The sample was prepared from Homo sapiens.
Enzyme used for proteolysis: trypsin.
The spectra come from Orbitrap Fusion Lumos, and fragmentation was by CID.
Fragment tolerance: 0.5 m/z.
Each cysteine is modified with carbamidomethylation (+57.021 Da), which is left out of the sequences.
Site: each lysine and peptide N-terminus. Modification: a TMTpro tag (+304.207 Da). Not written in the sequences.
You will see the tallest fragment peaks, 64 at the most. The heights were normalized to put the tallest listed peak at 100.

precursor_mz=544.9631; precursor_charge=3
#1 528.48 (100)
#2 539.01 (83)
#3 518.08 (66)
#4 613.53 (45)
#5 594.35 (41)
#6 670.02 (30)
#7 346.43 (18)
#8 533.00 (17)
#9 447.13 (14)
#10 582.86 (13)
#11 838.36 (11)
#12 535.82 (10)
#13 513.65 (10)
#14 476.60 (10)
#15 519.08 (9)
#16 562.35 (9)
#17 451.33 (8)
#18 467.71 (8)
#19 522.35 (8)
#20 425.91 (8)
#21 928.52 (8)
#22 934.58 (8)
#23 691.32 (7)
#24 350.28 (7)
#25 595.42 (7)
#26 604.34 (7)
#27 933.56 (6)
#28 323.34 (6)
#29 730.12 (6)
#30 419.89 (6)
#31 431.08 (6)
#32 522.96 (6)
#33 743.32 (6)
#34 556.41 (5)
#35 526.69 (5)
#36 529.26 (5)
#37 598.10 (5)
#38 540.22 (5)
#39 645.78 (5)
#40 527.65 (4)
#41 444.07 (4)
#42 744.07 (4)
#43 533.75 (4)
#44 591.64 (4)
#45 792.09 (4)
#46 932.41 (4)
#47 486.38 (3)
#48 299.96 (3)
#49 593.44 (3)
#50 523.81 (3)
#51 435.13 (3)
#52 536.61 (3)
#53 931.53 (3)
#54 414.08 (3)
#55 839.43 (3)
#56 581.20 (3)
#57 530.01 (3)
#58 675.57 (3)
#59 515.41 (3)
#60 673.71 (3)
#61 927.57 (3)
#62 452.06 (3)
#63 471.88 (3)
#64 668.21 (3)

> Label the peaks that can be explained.
451.33 y1 +K, 604.34 b3 +EGI, 691.32 b4 +S, 346.43 b4++, 934.58 b7 +DGA, 518.08 b8++ +T, 582.86 b9-H2O++, 539.01 parent-H2O+++

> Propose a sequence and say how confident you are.
EGISDGATM[Oxidation]K
Certainty: good
Other contenders: none

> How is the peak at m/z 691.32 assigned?
The m/z 691.32 peak is b4, meaning the first 4 residues (EGIS), charge 1+.

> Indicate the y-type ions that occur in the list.
y1.